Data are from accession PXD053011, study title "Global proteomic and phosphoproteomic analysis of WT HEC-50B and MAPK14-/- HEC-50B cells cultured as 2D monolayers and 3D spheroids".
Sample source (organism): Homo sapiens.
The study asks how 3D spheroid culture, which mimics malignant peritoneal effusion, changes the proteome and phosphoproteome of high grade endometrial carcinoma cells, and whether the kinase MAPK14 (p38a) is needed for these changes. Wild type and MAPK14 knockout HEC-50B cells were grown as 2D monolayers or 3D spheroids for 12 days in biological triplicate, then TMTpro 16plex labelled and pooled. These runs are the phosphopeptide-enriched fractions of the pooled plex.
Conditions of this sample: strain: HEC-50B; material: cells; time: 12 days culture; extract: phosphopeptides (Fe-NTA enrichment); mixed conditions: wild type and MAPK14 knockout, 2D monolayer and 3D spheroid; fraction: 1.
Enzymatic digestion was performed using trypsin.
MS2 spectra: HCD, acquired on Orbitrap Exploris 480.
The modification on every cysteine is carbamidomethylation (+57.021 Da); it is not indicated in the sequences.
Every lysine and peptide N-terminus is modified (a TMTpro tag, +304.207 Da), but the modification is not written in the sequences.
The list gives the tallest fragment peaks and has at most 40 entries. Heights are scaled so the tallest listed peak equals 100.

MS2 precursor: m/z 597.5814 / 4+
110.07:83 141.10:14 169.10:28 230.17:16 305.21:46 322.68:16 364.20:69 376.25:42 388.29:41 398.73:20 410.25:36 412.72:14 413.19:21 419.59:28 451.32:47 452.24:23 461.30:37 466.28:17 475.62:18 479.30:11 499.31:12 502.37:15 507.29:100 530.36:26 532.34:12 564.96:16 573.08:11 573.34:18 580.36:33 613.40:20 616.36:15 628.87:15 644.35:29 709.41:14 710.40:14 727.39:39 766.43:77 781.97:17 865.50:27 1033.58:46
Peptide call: AMHT(+79.97)PKPAVGEEK [very strong, 99%]
PTMs: phosphorylation on T4; Species: Homo sapiens; Neutral mass: 2386.296 Da; Residues whose order the peaks leave open: P5-K6, P7-A8
Interpreted peaks: Imm-H = 110.07; internal PA-CO = 141.10; internal PA = 169.10; cleaved tag = 305.21; b3++ = 322.68; b4-H3PO4++ = 364.20; b1 = 376.25; b5-H3PO4++ = 412.72; b4++ = 413.19; y1 = 451.32; b6+++ = 452.24; a2 = 479.30; internal PK-CO = 502.37; b2 = 507.29; internal PK = 530.36; precursor-H3PO4++++ = 573.08; precursor-H3PO4++++ isotope = 573.34; y2 = 580.36; a3 = 616.36; b6-H3PO4++ = 628.87; b3 = 644.35; y3 = 709.41; b4-H3PO4 = 727.39; y4 = 766.43; y9++ = 781.97; y5 = 865.50; y7 = 1033.58